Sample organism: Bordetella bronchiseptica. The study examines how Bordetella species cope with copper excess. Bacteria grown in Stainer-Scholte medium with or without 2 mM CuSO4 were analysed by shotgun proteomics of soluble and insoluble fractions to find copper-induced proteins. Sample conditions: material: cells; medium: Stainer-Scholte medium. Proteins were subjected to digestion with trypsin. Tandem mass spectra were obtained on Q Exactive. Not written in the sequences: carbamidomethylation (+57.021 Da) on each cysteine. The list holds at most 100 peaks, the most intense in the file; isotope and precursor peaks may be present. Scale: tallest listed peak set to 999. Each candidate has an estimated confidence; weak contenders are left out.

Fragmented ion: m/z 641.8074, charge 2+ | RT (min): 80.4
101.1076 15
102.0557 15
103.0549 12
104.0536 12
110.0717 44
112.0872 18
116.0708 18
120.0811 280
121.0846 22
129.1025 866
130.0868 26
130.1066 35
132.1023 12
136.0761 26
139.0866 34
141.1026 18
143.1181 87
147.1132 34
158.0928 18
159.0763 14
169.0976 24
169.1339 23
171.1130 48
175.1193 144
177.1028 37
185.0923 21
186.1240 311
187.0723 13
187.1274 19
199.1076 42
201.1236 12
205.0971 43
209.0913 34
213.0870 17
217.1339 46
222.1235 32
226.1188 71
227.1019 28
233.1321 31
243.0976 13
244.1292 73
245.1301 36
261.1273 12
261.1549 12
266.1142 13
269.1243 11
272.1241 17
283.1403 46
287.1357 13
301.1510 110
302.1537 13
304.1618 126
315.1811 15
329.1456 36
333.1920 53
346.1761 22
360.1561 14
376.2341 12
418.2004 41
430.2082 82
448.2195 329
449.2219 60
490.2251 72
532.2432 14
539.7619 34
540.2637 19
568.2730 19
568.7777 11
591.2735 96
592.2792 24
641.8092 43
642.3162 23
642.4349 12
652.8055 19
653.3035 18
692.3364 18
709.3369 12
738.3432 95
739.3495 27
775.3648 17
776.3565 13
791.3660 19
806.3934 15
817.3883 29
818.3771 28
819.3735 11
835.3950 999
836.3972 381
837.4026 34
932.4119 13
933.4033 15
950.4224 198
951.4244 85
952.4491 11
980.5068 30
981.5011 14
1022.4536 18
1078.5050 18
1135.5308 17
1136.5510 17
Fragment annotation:
y1 175.12
y2 304.16
y4 490.23
y5 591.27
y6 738.34
y7 835.40
y7^2 418.20
y8 950.42
y9^2 539.76
y10 1135.53
y10^2 568.27
b2 205.10
b3 333.19
b4 448.22
b6 692.34
y1-17 158.09
y2-17 287.14
y7-18 817.39
y8-18 932.41
y8-17 933.40
b3-18 315.18
b4-18 430.21
b7-17 776.36
a2 177.10
precursor^2 641.81
TG internal 159.08
DP-28 internal 185.09
GK internal 186.12
GE internal 187.07
DP internal 213.09
PF-28 internal 217.13
KD internal 244.13
PF internal 245.13
GKD internal 301.15
PFT internal 346.18
DPF internal 360.16
PFTGE internal 532.24
Imm-K 101.11
Imm-E 102.06
Imm-R-17 112.09
Imm-F 120.08
Imm-F+i 121.08
GK internal+i 187.13
GKD internal+i 302.15
b4+i 449.22
y9^2+i 540.26
y10^2+i 568.78
y5+i 592.28
precursor^2+i 642.32
y6+i 739.35
y7+i 836.40
y7+2i 837.40
y8+i 951.42
Proposed sequence: FGKDPFTGEER (0.99)
Elemental formula: C57H83N15O19
Precursor error: +1.0 ppm
Bond coverage: 9 of 10
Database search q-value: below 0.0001
Source protein: DNA-binding protein HU (hup, A0ABR4R8P5)
Protein positions: 115-125
Taxon: Bordetella bronchiseptica
Observed mass: 1281.600 Da
Residues the ladder does not order: G8-E9